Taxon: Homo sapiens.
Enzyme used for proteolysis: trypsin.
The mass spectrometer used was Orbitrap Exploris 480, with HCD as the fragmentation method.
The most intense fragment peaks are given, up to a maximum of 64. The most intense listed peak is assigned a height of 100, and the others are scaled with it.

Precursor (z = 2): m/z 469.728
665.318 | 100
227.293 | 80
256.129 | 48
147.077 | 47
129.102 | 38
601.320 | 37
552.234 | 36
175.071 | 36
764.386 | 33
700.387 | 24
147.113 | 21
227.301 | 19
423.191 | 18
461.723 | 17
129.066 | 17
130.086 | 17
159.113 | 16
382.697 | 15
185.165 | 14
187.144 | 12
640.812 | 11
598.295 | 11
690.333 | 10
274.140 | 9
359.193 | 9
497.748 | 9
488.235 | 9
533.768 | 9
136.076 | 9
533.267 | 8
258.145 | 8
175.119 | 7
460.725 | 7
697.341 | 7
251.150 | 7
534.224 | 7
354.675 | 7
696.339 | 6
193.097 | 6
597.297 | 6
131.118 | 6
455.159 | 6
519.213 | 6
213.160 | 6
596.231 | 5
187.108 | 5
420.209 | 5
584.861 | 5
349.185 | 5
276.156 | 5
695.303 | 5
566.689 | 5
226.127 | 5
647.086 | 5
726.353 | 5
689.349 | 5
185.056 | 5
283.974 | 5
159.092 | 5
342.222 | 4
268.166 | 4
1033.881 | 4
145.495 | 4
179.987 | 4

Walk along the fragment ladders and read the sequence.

Taking the precursor at m/z 469.728 with its charge of 2+, we get a neutral mass of 937.441 Da.

The y ladder begins at 19.018 (water plus a proton) and is read from the C-terminus:
y1 147.113: +128.095 = K
y2 276.156: +129.043 = E
y3 423.191: +147.035 = M(+15.99)
y4 552.234: +129.043 = E
y5 665.318: +113.084 = L/I
y6 764.386: +99.068 = V
How far from the last y ion to MH+? 174.06 = a gap consistent with S + S

b-ion series, N-terminus onward, starting at 1.007 (a proton):
b2 175.071: +174.064 = a gap consistent with S + S
b3 274.140: +99.069 = V

Putting the steps together: [gap 174.064]VLEM(ox)EK. This is not a full sequence. L is written for L/I.

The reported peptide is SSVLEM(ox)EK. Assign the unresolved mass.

SS accounts for the 174.064 gap (calc. 174.064).
Total: 937.443 Da calculated, 937.441 Da from the precursor.

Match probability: 0.99
Ions assigned: 129.102 [y1-H2O]; 130.086 [y1-NH3]; 147.077 [a2]; 147.113 [y1]; 159.113 [internal SV-CO]; 175.071 [b2]; 185.165 [internal VL-CO]; 187.108 [internal SV]; 213.160 [internal VL]; 256.129 [b3-H2O]; 258.145 [y2-H2O]; 274.140 [b3]; 276.156 [y2]; 359.193 [y3-CH4SO]; 382.697 [y6 2+]; 423.191 [y3]; 460.725 [p-H2O 2+]; 488.235 [y4-CH4SO]; 519.213 [internal LEM(ox)E]; 534.224 [y4-H2O]; 552.234 [y4]; 601.320 [y5-CH4SO]; 665.318 [y5]; 700.387 [y6-CH4SO]; 764.386 [y6]